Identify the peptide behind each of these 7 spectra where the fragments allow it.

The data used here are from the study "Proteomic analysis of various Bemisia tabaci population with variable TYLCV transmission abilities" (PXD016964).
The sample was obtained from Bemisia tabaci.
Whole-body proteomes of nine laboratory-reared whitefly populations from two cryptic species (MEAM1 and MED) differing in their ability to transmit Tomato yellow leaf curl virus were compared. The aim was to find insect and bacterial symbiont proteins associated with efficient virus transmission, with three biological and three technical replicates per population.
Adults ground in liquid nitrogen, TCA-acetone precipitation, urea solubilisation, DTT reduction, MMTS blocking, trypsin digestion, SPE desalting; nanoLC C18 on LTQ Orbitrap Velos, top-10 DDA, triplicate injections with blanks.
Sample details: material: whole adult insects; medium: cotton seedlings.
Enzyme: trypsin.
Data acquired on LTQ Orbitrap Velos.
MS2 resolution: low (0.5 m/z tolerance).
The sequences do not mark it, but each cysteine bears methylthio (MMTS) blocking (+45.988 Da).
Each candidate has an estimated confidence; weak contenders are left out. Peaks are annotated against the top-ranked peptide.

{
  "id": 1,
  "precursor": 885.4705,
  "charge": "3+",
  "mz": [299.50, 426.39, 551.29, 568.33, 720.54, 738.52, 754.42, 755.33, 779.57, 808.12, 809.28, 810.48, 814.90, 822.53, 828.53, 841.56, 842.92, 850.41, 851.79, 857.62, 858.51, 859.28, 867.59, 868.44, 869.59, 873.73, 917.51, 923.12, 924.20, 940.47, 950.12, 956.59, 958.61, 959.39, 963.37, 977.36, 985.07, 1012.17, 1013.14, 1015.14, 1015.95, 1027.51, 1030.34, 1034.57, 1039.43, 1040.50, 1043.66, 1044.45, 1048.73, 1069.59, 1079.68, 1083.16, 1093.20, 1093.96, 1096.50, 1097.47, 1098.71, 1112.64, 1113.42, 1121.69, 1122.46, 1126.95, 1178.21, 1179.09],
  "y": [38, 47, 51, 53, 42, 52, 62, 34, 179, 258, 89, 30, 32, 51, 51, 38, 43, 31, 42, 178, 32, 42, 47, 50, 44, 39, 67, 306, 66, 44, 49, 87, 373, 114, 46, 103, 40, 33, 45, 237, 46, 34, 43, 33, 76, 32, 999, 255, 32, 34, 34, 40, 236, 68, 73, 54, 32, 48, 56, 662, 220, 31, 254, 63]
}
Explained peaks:
- 1030.34: y9
- 779.57: y15²⁺
- 808.12: y16²⁺ +G
- 857.62: y17²⁺ +V
- 923.12: y18²⁺ +M
- 958.61: y19²⁺ +A
- 1015.14: y20²⁺ +L
- 1043.66: y21²⁺ +G
- 1093.20: y22²⁺ +V
- 1121.69: y23²⁺ +G
- 1178.21: y24²⁺ +L
- 738.52: b8
- 940.47: b10 +AM
- 1039.43: b11 +V
- 1096.50: b12 +G
- 1040.50: b11 iso1
- 1097.47: b12 iso1
Interpretation: IGQLGVGLAMVGGVVNSALYNVDGGHR isolated at M+1
Estimated confidence: near certain, 99%
Observed mass: 2653.390 Da (M+1 peak) | Order taken from the database: I1-Q3, G13-A18, L19-R27

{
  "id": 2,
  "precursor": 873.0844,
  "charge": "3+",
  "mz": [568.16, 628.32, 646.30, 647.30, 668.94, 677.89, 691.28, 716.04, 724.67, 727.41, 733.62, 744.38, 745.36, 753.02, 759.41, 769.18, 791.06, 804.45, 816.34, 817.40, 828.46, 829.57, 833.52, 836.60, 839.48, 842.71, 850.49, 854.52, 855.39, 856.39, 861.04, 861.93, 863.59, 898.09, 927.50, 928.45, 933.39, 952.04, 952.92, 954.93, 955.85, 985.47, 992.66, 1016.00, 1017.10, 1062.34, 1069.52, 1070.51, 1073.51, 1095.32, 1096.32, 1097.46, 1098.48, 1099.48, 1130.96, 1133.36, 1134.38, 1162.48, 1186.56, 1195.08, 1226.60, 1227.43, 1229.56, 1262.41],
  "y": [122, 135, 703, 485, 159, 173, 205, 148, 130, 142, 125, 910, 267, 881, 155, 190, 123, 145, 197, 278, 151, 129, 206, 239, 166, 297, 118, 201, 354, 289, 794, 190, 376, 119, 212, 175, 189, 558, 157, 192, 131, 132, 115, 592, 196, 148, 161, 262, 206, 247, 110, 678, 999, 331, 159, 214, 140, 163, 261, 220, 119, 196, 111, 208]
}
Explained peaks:
- 691.28: y6
- 804.45: y7 +L
- 933.39: y8 +E
- 1062.34: y9 +E
- 724.67: y13²⁺
- 753.02: y14²⁺ +G
- 952.04: y18²⁺
- 1016.00: y19²⁺ +K
- 1073.51: y20²⁺ +D
- 1130.96: y21²⁺ +D
- 1195.08: y22²⁺ +Q
- 842.71: b16²⁺
- 677.89: b13²⁺ or y19³⁺
- 1226.60: b12 or b23-H2O²⁺
Interpretation: QVQDDKPEGDGGKEAEELSSQLEK isolated at M+1
Estimated confidence: near certain, 98%
Observed mass: 2616.231 Da (M+1 peak) | Order taken from the database: Q1-V2, P7-D10, G12-A15, S19-K24

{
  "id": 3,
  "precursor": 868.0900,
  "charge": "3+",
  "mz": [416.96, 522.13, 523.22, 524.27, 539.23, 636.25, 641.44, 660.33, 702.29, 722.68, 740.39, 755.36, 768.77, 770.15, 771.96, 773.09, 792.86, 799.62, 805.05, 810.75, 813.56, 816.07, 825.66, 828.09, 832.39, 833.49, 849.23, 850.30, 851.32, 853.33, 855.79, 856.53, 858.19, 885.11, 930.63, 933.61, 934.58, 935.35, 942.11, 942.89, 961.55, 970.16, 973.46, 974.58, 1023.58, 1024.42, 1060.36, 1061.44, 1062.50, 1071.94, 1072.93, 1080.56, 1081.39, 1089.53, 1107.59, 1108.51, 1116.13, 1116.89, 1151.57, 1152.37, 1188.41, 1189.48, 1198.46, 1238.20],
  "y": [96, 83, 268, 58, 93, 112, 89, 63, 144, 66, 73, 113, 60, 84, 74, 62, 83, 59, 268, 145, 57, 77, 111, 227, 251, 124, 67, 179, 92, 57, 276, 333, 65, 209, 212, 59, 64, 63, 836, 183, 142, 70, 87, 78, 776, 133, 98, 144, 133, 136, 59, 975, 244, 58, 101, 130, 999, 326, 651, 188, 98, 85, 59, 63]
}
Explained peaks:
- 523.22: y4
- 636.25: y5 +I
- 832.39: y7 +PV
- 416.96: y7²⁺
- 641.44: y11²⁺
- 828.09: y14²⁺ +PLY
- 885.11: y15²⁺ +N
- 942.11: y16²⁺ +N
- 1023.58: y17²⁺ +Y
- 1080.56: y18²⁺ +N
- 1116.13: y19²⁺ +A
- 1151.57: y20²⁺ +A
- 539.23: b6-NH3
- 702.29: b7-NH3
- 524.27: y4 iso1
Interpretation: GNQAANYNNPLYSAYQPVIPNHR isolated at M+1
Estimated confidence: very likely, 90%
Close rivals: GN[Deamidated]QAANYNNPLYSAYQPVIPNHR [long shot, 5%]
A deamidated peptide is hard to tell from a heavier isotope of the unmodified one.
Observed mass: 2601.248 Da (M+1 peak) | Order taken from the database: G1-Q3, P10-Y12, S13-Q16, P17-V18, P20-R23

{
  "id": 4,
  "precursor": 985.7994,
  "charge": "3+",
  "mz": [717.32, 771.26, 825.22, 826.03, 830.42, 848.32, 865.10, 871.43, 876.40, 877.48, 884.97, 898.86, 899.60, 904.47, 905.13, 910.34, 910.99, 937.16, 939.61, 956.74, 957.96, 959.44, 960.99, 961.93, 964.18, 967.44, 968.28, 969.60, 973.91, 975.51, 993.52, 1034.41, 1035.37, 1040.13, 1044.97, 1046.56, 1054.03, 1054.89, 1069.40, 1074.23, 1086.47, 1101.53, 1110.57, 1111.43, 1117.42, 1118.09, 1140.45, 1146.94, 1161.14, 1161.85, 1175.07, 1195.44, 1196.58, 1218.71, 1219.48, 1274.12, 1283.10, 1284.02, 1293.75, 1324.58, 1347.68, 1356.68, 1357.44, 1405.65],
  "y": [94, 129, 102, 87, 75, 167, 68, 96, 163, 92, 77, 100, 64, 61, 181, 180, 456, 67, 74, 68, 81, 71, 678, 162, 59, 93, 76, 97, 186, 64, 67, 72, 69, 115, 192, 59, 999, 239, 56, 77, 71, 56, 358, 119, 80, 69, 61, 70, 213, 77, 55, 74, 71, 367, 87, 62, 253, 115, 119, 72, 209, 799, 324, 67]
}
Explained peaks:
- 876.40: y8
- 1046.56: y10 +GL
- 1195.44: y11 +C
- 825.22: y15²⁺
- 910.34: y17²⁺ +GL
- 960.99: y18²⁺ +T
- 1054.03: y19²⁺ +W
- 1110.57: y20²⁺ +L
- 1161.14: y21²⁺ +T
- 1218.71: y22²⁺ +D
- 1283.10: y23²⁺ +E
- 1356.68: y24²⁺ +F
- 905.13: y24³⁺
- 848.32: b7
- 1034.41: b8 +W
- 1040.13: b18²⁺
- 1347.68: y24-H2O²⁺
- 830.42: b7-H2O
- 871.43: b15-H2O²⁺
- 717.32: y13²⁺ or b6-H2O
- 877.48: y8 iso1
Interpretation: IEFEDTLWTGLTDTHCGLPM[Oxidation]ALTAEK isolated at M+1
Estimated confidence: near certain, 99%
Observed mass: 2954.376 Da (M+1 peak) | Order taken from the database: I1-E2, G10-L11, T12-H15, G17-L18, P19-K26

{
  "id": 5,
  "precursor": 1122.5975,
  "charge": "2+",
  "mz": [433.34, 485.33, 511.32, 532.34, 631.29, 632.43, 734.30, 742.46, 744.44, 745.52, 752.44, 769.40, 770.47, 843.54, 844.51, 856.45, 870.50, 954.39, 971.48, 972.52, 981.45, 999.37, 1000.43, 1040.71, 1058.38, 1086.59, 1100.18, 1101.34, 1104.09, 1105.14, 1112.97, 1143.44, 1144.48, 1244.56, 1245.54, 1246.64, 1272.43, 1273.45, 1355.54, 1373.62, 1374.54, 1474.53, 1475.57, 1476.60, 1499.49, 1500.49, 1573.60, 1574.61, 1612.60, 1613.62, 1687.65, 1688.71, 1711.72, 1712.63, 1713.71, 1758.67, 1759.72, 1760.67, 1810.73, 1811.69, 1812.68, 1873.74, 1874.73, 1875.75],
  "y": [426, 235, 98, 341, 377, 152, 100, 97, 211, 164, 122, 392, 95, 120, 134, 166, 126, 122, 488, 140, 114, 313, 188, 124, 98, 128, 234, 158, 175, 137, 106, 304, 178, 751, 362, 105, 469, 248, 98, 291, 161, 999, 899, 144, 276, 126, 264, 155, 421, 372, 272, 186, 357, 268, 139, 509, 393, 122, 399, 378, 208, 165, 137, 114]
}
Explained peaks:
- 433.34: y5
- 532.34: y6 +V
- 631.29: y7 +V
- 744.44: y8 +I
- 843.54: y9 +V
- 971.48: y10 +Q
- 1086.59: y11 +D
- 1143.44: y12 +G
- 1244.56: y13 +T
- 1373.62: y14 +E
- 1474.53: y15 +T
- 1573.60: y16 +V
- 1687.65: y17 +N
- 844.51: y17²⁺
- 1758.67: y18 +A
- 1873.74: y19 +D
- 485.33: b4
- 769.40: b7 +ANV
- 870.50: b8 +T
- 999.37: b9 +E
- 1100.18: b10 +T
- 1272.43: b12 +GD
- 1499.49: b14 +QV
- 1612.60: b15 +I
- 1711.72: b16 +V
- 856.45: b16²⁺
- 1810.73: b17 +V
- 954.39: y10-NH3
- 1355.54: y14-H2O
- 981.45: b9-H2O
- 1112.97: precursor-H2O²⁺
- 632.43: y7 iso1
- 770.47: b7 iso1
- 972.52: y10 iso1
- 1000.43: b9 iso1
- 1101.34: b10 iso1
- 1144.48: y12 iso1
- 1245.54: y13 iso1
- 1273.45: b12 iso1
- 1374.54: y14 iso1
- 1475.57: y15 iso1
- 1500.49: b14 iso1
- 1574.61: y16 iso1
- 1613.62: b15 iso1
- 1688.71: y17 iso1
- 1712.63: b16 iso1
- 1759.72: y18 iso1
- 1811.69: b17 iso1
- 1874.73: y19 iso1
Interpretation: KLQDANVTETGDQVIVVGAASK isolated at M+1
Estimated confidence: near certain, 99%
Observed mass: 2243.180 Da (M+1 peak) | Order taken from the database: K1-Q3, G18-K22

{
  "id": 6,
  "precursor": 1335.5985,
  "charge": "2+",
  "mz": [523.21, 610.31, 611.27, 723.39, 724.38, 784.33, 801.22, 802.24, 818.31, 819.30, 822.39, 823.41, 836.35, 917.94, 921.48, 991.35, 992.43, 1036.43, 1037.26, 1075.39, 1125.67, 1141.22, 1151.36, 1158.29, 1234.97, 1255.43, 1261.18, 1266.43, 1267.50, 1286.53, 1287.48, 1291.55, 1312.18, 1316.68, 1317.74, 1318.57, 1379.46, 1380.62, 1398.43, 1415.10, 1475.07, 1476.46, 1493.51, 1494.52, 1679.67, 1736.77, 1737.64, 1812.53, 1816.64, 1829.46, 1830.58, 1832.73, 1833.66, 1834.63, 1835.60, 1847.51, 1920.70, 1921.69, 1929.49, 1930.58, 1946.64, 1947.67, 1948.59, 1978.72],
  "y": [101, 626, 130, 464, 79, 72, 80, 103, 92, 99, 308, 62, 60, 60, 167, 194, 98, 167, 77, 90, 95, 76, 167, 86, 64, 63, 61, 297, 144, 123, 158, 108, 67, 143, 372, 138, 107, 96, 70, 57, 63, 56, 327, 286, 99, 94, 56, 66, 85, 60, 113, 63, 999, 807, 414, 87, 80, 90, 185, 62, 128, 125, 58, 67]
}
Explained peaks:
- 523.21: y5
- 610.31: y6 +S
- 723.39: y7 +I
- 822.39: y8 +V
- 921.48: y9 +V
- 1036.43: y10 +D
- 1151.36: y11 +D
- 1266.43: y12 +D
- 1379.46: y13 +L
- 1493.51: y14 +N
- 1679.67: y15 +W
- 1736.77: y16 +G
- 1833.66: y17 +P
- 1920.70: y18 +S
- 1075.39: y21²⁺ +NGG
- 1125.67: y22²⁺ +T
- 1291.55: y25²⁺ +NSM
- 836.35: b9
- 1847.51: b18
- 1946.64: b19 +V
- 1476.46: y14-NH3
- 1816.64: y17-NH3
- 818.31: b9-H2O
- 819.30: b9-NH3
- 1158.29: b12-H2O
- 1829.46: b18-H2O
- 1830.58: b18-NH3
- 611.27: y6 iso1
- 724.38: y7 iso1
- 823.41: y8 iso1
- 1037.26: y10 iso1
- 1267.50: y12 iso1
- 1380.62: y13 iso1
- 1494.52: y14 iso1
- 1737.64: y16 iso1
- 1834.63: y17 iso1
- 1921.69: y18 iso1
- 1947.67: b19 iso1
Interpretation: SNSMTNGGSPGWNLDDDVVISGFSGR isolated at M+1
Estimated confidence: toss-up, 50%
Close rivals: SNSMTNGGSPGWN[Deamidated]LDDDVVISGFSGR [toss-up, 40%]; SNSMTN[Deamidated]GGSPGWNLDDDVVISGFSGR [long shot, 5%]
A deamidated peptide is hard to tell from a heavier isotope of the unmodified one.
Observed mass: 2669.182 Da (M+1 peak)

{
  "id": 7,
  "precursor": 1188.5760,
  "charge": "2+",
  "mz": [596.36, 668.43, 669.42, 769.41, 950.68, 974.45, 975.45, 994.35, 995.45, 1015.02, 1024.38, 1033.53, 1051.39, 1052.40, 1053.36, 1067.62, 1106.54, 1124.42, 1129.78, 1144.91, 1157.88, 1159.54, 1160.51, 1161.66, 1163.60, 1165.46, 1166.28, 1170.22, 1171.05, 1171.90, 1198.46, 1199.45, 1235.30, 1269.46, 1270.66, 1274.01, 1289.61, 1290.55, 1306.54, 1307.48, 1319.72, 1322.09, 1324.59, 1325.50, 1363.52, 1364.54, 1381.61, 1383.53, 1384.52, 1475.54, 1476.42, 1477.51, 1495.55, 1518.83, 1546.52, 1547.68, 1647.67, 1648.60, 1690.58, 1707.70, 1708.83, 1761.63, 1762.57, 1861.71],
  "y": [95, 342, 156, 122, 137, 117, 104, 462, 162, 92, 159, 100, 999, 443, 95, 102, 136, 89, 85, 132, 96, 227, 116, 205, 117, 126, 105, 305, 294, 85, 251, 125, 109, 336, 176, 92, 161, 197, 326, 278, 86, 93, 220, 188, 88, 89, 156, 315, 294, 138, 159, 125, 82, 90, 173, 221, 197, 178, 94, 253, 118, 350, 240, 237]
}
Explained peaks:
- 769.41: y7
- 994.35: y9 +PQ
- 1051.39: y10 +G
- 1198.46: y11 +F
- 1269.46: y12 +A
- 1383.53: y13 +N
- 1546.52: y14 +Y
- 1647.67: y15 +T
- 1761.63: y16 +N
- 1106.54: b10
- 1324.59: b12 +AF
- 1381.61: b13 +G
- 1707.70: b16 +PQT
- 974.45: b9-H2O
- 1159.54: b11-H2O
- 1306.54: b12-H2O
- 1363.52: b13-H2O
- 1364.54: b13-NH3
- 1690.58: b16-NH3
- 995.45: y9 iso1
- 1052.40: y10 iso1
- 1160.51: b11-H2O iso1
- 1199.45: y11 iso1
- 1325.50: b12 iso1
- 1384.52: y13 iso1
- 1648.60: y15 iso1
- 1708.83: b16 iso1
- 1762.57: y16 iso1
Interpretation: AGTVWVNTYNAFGPQTPFGGYK isolated at M+1
Estimated confidence: likely, 80%
Close rivals: AGTVWVNTYNAFGPQ[Deamidated]TPFGGYK [long shot, 20%]
A deamidated peptide is hard to tell from a heavier isotope of the unmodified one.
Observed mass: 2375.137 Da (M+1 peak)